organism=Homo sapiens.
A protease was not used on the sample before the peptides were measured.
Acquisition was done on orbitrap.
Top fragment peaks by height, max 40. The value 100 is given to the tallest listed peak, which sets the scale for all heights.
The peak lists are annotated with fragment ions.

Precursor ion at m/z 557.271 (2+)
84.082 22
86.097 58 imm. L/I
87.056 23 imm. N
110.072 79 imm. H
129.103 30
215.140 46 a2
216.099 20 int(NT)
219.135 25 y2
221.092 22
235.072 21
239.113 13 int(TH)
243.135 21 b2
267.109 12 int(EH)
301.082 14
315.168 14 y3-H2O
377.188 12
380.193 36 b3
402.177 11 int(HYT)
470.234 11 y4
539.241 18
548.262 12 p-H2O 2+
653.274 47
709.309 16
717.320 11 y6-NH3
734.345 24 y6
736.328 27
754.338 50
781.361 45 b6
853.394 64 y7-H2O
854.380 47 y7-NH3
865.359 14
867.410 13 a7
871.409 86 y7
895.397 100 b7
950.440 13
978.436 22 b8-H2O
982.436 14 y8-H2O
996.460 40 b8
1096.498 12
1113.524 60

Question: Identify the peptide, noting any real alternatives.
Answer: LEHYTHNTV
Reliability: secure
Alternative assignments: nothing close

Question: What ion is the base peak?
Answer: m/z 895.397, ion b7, the first 7 residues (LEHYTHN), charge 1+.

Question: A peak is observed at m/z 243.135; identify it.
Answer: m/z: 243.135 | Ion: b2 | Description: the first 2 residues (LE), charge 1+